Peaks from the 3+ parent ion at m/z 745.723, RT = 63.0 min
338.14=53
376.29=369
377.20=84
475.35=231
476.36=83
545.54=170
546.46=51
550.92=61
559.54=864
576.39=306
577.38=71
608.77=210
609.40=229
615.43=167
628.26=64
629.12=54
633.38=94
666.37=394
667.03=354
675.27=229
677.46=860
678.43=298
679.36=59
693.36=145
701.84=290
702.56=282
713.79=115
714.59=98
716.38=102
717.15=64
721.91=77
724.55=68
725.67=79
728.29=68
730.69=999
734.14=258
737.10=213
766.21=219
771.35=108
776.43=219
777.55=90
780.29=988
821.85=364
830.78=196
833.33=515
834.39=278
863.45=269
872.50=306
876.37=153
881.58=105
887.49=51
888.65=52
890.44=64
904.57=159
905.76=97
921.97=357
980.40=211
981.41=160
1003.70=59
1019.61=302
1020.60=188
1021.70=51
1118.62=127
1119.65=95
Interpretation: [TMT6plex]-TEEEDFHVDQVTTVK[TMT6plex] (99%)
Mods: a TMT 6/10/11-plex tag on the N-terminus and a TMT 6/10/11-plex tag on K15
Calculated mass: 2234.1472 Da
Backbone bonds with an ion: 11 of 14
Protein match: Alpha-1-antitrypsin (SERPINA1, P01009)
Protein positions: 227-241
Protein's organism: Homo sapiens
Peptide ends: one end was not made by the enzyme
Peak assignments: 376.29 [y1]; 377.20 [y1 iso1]; 475.35 [y2]; 476.36 [y2 iso1]; 559.54 [b7++]; 576.39 [y3]; 577.38 [y3 iso1]; 608.77 [b8++]; 628.26 [y9++]; 666.37 [b9++]; 677.46 [y4]; 678.43 [y4 iso1]; 701.84 [y10++]; 730.69 [b10++]; 776.43 [y5]; 777.55 [y5 iso1]; 780.29 [b11++]; 833.33 [b5]; 834.39 [b5 iso1]; 887.49 [y6-NH3]; 888.65 [y13++]; 904.57 [y6]; 905.76 [y6 iso1]; 980.40 [b6]; 981.41 [b6 iso1]; 1019.61 [y7]; 1020.60 [y7 iso1]; 1118.62 [y8]; 1119.65 [y8 iso1]

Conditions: Sample: Homo sapiens. Conditions of this sample: material: bronchoalveolar lavage fluid supernatant; mixed groups: active TB pretreatment and end of treatment in one TMT set; extract: albumin and IgG depleted, C18 StageTip fractionated peptides; fraction: fraction 3. Cleavage enzyme: trypsin. Instrument = Orbitrap Fusion Lumos; fragmentation = CID. MS2 resolution: low (0.5 m/z tolerance).